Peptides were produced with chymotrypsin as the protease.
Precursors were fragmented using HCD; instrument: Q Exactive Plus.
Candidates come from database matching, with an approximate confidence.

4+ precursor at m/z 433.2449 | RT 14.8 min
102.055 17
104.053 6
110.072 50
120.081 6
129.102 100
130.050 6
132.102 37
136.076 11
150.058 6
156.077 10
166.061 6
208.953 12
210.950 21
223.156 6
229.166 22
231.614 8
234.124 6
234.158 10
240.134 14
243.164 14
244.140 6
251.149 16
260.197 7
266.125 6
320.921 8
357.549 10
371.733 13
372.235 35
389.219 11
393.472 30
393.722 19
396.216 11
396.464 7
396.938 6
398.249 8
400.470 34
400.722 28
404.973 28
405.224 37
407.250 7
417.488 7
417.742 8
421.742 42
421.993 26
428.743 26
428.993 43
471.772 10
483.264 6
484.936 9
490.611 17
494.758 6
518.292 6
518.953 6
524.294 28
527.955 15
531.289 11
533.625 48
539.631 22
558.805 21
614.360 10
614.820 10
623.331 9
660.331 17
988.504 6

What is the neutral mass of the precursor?
Neutral mass: 1728.950 Da; formula: (m/z − 1.00728) × 4.

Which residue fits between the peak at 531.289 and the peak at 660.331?
The step is 129.042; glutamate (E) has residue mass 129.043 and matches it.

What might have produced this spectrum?
RSKLEKAEKERNEL
Estimated confidence: confident

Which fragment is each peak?
mz,ion
132.102,y1
531.289,y4
660.331,y5
988.504,y8
494.758,y8++
558.805,y9++
623.331,y10++
244.140,b2
372.235,b3
243.164,b4++
614.360,b5
371.733,b6++
407.250,b7++
471.772,b8++
357.549,b9+++
490.611,b12+++
533.625,b13+++
234.158,b4-H2O++
398.249,b7-H2O++
428.743,p-H2O++++
102.055,immonium E
428.993,p-H2O++++ isotope

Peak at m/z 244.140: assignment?
That peak, m/z 244.140, is b2: the first 2 residues (RS), charge 1+.

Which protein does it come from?
Unconventional myosin-XVIIIa (MYO18A, Q92614), residues 1267 to 1280.

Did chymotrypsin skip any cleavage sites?
Yes: after L4 (1 in all).

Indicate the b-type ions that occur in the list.
b2, b3, b4, b5, b6, b7, b8, b9, b12 and b13.